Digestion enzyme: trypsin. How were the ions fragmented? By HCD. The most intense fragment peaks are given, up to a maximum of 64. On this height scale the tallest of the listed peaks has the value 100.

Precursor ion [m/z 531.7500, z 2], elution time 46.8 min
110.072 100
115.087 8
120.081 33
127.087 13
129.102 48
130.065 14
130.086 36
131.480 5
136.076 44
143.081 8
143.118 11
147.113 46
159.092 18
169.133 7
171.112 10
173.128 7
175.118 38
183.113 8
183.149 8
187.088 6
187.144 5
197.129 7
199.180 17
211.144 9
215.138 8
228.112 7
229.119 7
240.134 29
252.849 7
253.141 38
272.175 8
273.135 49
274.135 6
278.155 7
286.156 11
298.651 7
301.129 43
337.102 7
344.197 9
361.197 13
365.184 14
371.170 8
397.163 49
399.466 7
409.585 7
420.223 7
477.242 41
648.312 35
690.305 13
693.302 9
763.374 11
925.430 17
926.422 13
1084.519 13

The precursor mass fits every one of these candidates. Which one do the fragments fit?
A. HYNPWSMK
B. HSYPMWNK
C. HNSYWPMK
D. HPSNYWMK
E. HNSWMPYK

Answer A: HYNPWSMK. Series b and y, matched ions: 6 for A, 2 for B, 3 for C, 4 for D and 2 for E.

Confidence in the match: high
Identified fragments: [(147.113, "y1+"), (278.155, "y2+"), (365.184, "y3+"), (648.312, "y5+"), (925.430, "y7+"), (301.129, "b2+"), (129.102, "y1-H2O+"), (130.086, "y1-NH3+"), (397.163, "b3-H2O+"), (273.135, "a2+"), (371.170, "int(PWS)"), (110.072, "H immonium"), (136.076, "Y immonium"), (159.092, "W immonium")]